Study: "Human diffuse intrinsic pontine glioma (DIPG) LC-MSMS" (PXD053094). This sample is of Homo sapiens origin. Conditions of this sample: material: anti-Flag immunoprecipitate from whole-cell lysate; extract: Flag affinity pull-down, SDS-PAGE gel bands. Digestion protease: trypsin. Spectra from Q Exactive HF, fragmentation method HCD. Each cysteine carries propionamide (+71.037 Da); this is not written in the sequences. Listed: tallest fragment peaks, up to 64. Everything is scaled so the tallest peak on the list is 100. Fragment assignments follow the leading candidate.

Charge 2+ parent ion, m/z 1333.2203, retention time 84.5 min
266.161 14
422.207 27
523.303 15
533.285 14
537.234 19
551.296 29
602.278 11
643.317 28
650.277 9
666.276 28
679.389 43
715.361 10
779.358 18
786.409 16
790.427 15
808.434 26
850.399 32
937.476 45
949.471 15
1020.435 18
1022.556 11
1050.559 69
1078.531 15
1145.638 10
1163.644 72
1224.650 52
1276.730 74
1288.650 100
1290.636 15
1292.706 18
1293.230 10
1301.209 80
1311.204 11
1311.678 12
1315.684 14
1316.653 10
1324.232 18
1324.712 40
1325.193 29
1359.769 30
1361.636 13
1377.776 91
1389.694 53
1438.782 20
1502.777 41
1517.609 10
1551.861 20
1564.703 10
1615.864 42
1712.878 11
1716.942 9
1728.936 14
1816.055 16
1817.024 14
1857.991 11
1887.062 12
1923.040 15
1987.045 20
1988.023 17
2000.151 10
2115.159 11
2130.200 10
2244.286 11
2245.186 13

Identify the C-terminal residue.
Lysine (K).

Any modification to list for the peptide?
Yes, list oxidation on M21.

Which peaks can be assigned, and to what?
y3 = 422.207, y4 = 537.234, y5 = 666.276, y6 = 779.358, y7 = 850.399, y8 = 949.471, y11 = 1288.650, y12 = 1389.694, y13 = 1502.777, y14 = 1615.864, y15 = 1728.936, y16 = 1857.991, y17 = 1987.045, b5 = 551.296, b6 = 679.389, b7 = 808.434, b8 = 937.476, b9 = 1050.559, b10 = 1163.644, b11 = 1276.730, b12 = 1377.776, b15 = 1716.942, b17 = 1887.062, b18 = 2000.151, y5-CH4SO = 602.278, y6-CH4SO = 715.361, y11-CH4SO = 1224.650, y13-CH4SO = 1438.782, y14-CH4SO = 1551.861, y17-CH4SO = 1923.040, b5-H2O = 533.285, b7-H2O = 790.427, b10-H2O = 1145.638, b12-H2O = 1359.769, a5 = 523.303, precursor-CH4SO(2+) = 1301.209, int. HK = 266.161

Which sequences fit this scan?
VNVTHKEEIILTPIEVAIEDM[Oxidation]QK
P(correct): 99%

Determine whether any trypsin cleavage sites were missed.
1: after K6.

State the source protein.
Dedicator of cytokinesis protein 7 (DOCK7, Q96N67), residues 1980 to 2002.

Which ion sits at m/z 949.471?
m/z: 949.471 | Ion: y8 | Description: the last 8 residues (VAIEDMQK), charge 1+